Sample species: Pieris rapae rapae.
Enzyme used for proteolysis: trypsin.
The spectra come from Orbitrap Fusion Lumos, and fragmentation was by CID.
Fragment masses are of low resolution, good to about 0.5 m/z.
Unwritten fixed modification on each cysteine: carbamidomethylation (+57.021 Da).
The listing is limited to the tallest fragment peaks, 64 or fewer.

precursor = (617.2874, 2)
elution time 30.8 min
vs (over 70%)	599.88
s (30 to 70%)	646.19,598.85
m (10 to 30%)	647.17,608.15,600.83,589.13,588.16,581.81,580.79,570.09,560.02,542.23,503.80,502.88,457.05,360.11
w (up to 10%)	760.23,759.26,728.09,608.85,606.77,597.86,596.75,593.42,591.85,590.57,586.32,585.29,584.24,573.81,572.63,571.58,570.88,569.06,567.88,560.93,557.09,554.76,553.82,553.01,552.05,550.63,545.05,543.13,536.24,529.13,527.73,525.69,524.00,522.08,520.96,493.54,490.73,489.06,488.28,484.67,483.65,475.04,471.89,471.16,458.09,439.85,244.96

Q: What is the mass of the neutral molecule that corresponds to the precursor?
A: 1232.560 Da, calculated as (m/z − 1.00728) × 2.

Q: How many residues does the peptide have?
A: Residues: 11.

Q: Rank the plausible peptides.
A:
1. ETDEIGTQGQR (very strong)

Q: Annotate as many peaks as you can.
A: 360.11 is y3 +GQR, 488.28 is y4 +Q, 646.19 is y6 +GT, 759.26 is y7 +I, 475.04 is b4, 588.16 is b5 +I, 471.16 is y4-NH3, 457.05 is b4-H2O, 570.09 is b5-H2O, 608.15 is parent-H2O(2+), 458.09 is b4-H2O+i, 647.17 is y6+i, 760.23 is y7+i

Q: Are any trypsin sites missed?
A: No missed sites.